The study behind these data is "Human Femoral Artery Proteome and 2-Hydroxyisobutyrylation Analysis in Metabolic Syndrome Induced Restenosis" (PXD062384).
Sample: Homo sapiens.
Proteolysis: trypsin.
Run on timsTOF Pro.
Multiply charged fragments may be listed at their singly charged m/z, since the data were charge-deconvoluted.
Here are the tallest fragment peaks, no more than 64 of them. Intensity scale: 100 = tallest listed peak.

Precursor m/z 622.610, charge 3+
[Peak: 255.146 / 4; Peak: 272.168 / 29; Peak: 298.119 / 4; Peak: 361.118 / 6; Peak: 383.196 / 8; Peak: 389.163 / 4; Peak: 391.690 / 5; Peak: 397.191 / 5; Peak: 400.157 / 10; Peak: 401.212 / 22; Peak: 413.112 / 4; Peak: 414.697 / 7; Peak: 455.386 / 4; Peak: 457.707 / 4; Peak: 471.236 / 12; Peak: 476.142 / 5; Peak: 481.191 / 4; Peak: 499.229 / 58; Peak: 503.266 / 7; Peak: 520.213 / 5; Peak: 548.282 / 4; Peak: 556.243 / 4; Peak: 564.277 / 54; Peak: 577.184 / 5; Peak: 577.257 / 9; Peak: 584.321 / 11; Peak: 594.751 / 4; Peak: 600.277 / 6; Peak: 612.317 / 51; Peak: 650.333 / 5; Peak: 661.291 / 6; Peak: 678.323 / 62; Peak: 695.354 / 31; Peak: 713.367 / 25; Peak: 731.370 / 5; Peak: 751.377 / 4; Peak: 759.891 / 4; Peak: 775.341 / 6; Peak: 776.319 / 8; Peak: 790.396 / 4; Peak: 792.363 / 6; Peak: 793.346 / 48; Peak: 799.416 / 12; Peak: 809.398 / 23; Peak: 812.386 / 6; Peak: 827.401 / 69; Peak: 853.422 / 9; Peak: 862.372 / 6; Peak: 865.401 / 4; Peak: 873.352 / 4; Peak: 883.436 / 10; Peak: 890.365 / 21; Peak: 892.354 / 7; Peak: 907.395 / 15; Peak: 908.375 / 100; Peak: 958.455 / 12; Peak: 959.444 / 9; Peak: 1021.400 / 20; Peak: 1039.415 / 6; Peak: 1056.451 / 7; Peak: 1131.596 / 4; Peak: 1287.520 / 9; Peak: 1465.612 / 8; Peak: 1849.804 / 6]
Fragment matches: 272.168 y2 +PR | 401.212 y3 +E | 564.277 y4 +Y | 678.323 y5 +N | 793.346 y6 +N(deam) | 908.375 y7 +N(deam) | 1039.415 y8 +M | 520.213 y8++ | 400.157 b3 +FDH | 499.229 b4 +V | 612.317 b5 +I | 713.367 b6 +T | 827.401 b7 +N | 958.455 b8 +M | 594.751 b10++ +N(deam)N(deam) | 1465.612 b12 +NY | 255.146 y2-NH3 | 383.196 y3-H2O | 661.291 y5-NH3 | 775.341 y6-H2O | 776.319 y6-NH3 | 890.365 y7-H2O | 1021.400 y8-H2O | 695.354 b6-H2O | 809.398 b7-H2O | 1056.451 b9-NH3 | 471.236 a4 | 584.321 a5 | 361.118 NMN(deam) internal | 476.142 NMN(deam)N(deam) internal
Assignment: FDHVITNMN(deam)N(deam)NYEPR [0.99]
Modifications: deamidation on N9 and deamidation on N10 | Formula: C80H116N22O28S | Theoretical neutral mass: 1864.8050 Da | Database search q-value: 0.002 | Precursor neutral mass: 1864.808 Da | Residues whose order the peaks leave open: F1-H3, P14-R15